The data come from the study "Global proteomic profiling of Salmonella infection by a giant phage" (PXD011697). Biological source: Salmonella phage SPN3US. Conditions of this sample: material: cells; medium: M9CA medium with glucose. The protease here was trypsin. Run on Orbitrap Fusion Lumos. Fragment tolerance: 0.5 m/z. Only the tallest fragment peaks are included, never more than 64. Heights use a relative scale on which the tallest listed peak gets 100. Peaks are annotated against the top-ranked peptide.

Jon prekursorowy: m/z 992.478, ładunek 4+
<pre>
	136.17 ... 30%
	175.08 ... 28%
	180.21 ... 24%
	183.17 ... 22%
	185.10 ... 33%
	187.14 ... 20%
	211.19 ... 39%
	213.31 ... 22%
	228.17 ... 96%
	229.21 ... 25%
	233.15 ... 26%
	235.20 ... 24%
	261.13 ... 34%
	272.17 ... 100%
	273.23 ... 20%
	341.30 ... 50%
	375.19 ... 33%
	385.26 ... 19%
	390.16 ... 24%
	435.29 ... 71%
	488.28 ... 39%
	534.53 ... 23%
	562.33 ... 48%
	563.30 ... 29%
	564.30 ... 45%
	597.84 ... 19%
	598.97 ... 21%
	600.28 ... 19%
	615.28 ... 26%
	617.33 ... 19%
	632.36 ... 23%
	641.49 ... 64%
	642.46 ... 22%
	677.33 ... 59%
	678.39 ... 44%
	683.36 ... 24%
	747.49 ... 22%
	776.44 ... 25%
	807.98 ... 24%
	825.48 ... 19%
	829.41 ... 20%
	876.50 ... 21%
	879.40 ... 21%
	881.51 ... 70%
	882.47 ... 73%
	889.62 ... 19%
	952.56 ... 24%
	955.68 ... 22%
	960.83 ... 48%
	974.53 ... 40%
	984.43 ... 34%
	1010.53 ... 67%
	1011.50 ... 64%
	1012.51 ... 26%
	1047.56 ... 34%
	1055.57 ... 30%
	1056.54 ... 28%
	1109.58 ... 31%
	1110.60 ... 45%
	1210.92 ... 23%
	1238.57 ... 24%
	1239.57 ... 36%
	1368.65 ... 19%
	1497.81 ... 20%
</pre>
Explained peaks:
y1 +R 175.08
y5 562.33
y6 +D 677.33
y7 +V 776.44
y8 +I 889.62
y9 +A 960.83
y10 +S 1047.56
y12++ +PH 641.49
y22++ 1210.92
b7 683.36
b10 +GIV 952.56
b11++ +D 534.53
b27+++ 974.53
b17++ or y24+++ 879.40
immonium Y 136.17
ID: AAQGAFHGIVDYTESPLVSIDFN(+0.98)HDPHSAIVDGTQTR (prob. 0.55); AAQGAFHGIVDYTESPLVSIDFNHDPHSAIVDGTQTR isolated at M+1 (prob. 0.10); AAQ(+0.98)GAFHGIVDYTESPLVSIDFNHDPHSAIVDGTQTR (prob. 0.10)
Neutral mass: 3965.883 Da